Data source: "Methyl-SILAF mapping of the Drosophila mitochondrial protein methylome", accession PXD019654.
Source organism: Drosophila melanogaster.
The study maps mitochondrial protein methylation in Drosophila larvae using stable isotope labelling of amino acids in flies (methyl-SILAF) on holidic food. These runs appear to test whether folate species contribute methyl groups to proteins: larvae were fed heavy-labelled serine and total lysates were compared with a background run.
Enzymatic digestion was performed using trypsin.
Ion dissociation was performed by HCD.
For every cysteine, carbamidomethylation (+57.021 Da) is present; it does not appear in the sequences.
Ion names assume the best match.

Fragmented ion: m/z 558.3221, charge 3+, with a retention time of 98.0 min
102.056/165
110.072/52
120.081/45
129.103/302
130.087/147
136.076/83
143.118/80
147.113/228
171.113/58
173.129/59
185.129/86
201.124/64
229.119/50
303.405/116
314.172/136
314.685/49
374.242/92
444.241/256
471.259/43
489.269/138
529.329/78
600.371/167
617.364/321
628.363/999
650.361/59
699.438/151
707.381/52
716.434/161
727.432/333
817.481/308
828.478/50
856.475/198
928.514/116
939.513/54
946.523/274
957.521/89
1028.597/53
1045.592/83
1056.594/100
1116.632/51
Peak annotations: 102.056 imm E | 129.103 y1-H2O | 130.087 y1-NH3 | 143.118 int(AV-CO) | 147.113 y1 | 171.113 int(AV) | 173.129 int(TV-CO) | 185.129 int(LA) | 201.124 int(TV) | 229.119 int(VE) | 314.685 b6++ | 374.242 y3 | 444.241 b4 | 471.259 y4-H2O | 489.269 y4 | 600.371 a6 | 617.364 y5 | 628.363 b6 | 650.361 b12++ | 699.438 a7 | 707.381 b13++ | 716.434 y6 | 727.432 b7 | 817.481 y7 | 828.478 a8 | 856.475 b8 | 928.514 y8-H2O | 939.513 b9-H2O | 946.523 y8 | 957.521 b9 | 1028.597 a10 | 1045.592 y9 | 1056.594 b10 | 1116.632 y10
Hits:
1) RGVMLAVETVKDNLK	0.99
Modified residues: none
Elemental formula: C72H129N21O22S
Intensity explained: 91%
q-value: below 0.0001
Source protein: Heat shock protein 60A (Hsp60A, O02649)
Protein's organism: Drosophila melanogaster
Neutral mass: 1671.944 Da
Order not fixed by the main ion series: R1-M4